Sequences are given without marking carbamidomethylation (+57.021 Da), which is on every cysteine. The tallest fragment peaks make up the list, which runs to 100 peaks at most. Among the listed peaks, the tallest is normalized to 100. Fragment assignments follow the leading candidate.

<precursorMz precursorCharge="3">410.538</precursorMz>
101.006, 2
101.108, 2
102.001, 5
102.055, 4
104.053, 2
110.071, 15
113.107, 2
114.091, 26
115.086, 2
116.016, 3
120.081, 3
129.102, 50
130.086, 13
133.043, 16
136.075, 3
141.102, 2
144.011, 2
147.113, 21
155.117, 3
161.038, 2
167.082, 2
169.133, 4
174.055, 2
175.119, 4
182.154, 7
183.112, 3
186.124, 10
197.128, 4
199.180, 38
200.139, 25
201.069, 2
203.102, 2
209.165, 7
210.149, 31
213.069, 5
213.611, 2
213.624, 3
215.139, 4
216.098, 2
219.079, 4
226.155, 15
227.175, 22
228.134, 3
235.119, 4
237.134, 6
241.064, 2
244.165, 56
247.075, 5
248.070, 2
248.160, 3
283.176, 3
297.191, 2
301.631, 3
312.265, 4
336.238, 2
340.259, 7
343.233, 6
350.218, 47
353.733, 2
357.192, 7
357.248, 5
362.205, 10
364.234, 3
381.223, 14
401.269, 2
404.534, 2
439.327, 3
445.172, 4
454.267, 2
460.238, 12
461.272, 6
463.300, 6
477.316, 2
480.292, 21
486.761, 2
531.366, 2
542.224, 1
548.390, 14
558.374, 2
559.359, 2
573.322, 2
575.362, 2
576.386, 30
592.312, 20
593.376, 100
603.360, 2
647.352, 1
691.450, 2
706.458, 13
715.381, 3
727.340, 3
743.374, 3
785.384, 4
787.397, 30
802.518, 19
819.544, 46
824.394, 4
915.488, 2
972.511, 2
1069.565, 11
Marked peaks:
imm K	101.11
imm E	102.06
y1-H2O	129.10
y1-NH3	130.09
a1	133.04
y1	147.11
y3	343.23
y9³⁺	357.19
precursor-H2O³⁺	404.53
y4-H2O	454.27
y8²⁺	486.76
y6	787.40
y7	915.49
y8	972.51
y9	1069.57
Likeliest peptide: CPGKPW(diox)EPVK (prob. 35%); alternatively CPGKPW(diox)EVPK (prob. 5%)
The peaks leave doubt about the order of one residue pair.

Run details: Material from Xenopus laevis was analysed. Recorded for this sample: material: calvaria bone (frontoparietal); time: stage NF60 (metamorphic tadpole). The peptides come from proteins digested with trypsin. Spectrometer: Q Exactive HF-X. Fragment peaks have been charge-reduced to 1+ wherever their charge could be determined.